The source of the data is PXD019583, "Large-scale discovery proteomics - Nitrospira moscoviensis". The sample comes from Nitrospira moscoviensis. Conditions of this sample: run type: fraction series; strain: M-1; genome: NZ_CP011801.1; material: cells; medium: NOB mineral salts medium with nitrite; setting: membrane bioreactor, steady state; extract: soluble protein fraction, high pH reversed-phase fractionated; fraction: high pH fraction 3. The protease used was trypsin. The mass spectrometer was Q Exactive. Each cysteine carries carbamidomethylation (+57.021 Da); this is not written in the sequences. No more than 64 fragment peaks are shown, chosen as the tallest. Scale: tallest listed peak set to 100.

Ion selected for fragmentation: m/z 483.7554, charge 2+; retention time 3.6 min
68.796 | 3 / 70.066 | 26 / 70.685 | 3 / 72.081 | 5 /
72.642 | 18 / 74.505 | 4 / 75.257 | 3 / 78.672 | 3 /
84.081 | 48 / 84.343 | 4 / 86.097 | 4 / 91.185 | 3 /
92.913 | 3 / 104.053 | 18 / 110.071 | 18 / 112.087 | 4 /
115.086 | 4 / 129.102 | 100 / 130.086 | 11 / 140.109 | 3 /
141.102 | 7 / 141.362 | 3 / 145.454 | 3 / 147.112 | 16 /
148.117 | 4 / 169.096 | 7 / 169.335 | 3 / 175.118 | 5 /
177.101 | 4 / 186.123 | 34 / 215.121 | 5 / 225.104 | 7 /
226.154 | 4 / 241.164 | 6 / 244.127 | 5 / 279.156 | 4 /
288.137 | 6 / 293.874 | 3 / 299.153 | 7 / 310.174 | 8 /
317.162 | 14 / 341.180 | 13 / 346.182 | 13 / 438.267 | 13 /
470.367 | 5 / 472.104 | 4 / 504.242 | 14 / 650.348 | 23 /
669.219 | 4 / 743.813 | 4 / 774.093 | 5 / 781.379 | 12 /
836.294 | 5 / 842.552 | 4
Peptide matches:
  GKMPDKYK, 99%
Mods: none
Formula: C43H71N11O12S
Explained intensity: 64%
Protein match: Putative Monoheme cytochrome c (NITMOv2_0733, A0A0K2G8I5)
Protein positions: 229-236
Taxon: Nitrospira moscoviensis
Measured neutral mass: 965.496 Da
Order not shown by the fragments: G1-K2, P4-D5
Assignments:
68.796 | 3 [none] / 70.066 | 26 [P immonium] / 70.685 | 3 [none] / 72.081 | 5 [none] /
72.642 | 18 [none] / 74.505 | 4 [none] / 75.257 | 3 [none] / 78.672 | 3 [none] /
84.081 | 48 [K-NH3 immonium] / 84.343 | 4 [none] / 86.097 | 4 [none] / 91.185 | 3 [none] /
92.913 | 3 [none] / 104.053 | 18 [M immonium] / 110.071 | 18 [none] / 112.087 | 4 [none] /
115.086 | 4 [none] / 129.102 | 100 [y1-H2O] / 130.086 | 11 [y1-NH3] / 140.109 | 3 [none] /
141.102 | 7 [none] / 141.362 | 3 [none] / 145.454 | 3 [none] / 147.112 | 16 [y1] /
148.117 | 4 [y1 M+1] / 169.096 | 7 [b2-NH3] / 169.335 | 3 [none] / 175.118 | 5 [none] /
177.101 | 4 [none] / 186.123 | 34 [b2] / 215.121 | 5 [none] / 225.104 | 7 [none] /
226.154 | 4 [none] / 241.164 | 6 [none] / 244.127 | 5 [none] / 279.156 | 4 [none] /
288.137 | 6 [none] / 293.874 | 3 [none] / 299.153 | 7 [b3-H2O] / 310.174 | 8 [y2] /
317.162 | 14 [b3] / 341.180 | 13 [int PDK] / 346.182 | 13 [none] / 438.267 | 13 [y3] /
470.367 | 5 [none] / 472.104 | 4 [none] / 504.242 | 14 [int PDKY] / 650.348 | 23 [y5] /
669.219 | 4 [none] / 743.813 | 4 [none] / 774.093 | 5 [none] / 781.379 | 12 [none] /
836.294 | 5 [none] / 842.552 | 4 [none]